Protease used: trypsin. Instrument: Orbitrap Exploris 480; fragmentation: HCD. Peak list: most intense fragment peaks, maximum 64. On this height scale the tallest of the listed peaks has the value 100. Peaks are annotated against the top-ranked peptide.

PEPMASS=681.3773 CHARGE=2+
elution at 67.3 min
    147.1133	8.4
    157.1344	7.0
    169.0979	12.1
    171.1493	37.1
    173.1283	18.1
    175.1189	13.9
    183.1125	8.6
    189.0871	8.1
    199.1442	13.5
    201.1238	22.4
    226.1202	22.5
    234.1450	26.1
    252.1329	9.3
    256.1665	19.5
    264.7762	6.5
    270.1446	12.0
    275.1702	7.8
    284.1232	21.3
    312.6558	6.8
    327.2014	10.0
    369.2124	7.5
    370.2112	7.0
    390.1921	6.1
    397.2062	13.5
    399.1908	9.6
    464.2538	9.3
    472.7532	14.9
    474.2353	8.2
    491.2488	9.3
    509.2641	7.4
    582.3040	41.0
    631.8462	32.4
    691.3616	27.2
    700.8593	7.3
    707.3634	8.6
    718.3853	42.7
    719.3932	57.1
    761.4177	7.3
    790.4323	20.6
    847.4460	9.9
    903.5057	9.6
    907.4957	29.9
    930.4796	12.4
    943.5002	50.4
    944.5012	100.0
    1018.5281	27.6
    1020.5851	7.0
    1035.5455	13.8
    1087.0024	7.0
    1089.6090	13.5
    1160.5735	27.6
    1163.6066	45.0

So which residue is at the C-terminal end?
It is lysine (K).

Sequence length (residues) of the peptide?
It has 13 residues.

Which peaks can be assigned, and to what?
147.1133 [y1]; 171.1493 [a2]; 199.1442 [b2]; 234.1450 [y2]; 256.1665 [b3]; 327.2014 [b4]; 464.2538 [y4]; 474.2353 [int KDMV]; 509.2641 [y9-H2O(2+)]; 582.3040 [y11(2+)]; 631.8462 [y12(2+)]; 707.3634 [y6]; 907.4957 [y8]; 1018.5281 [y9-NH3]; 1035.5455 [y9]; 1163.6066 [y11]

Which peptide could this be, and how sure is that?
VVGAQSLKDMVSK
Confidence: 0.99

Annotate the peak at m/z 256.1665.
At m/z 256.1665: b3, corresponding to the first 3 residues (VVG), charge 1+.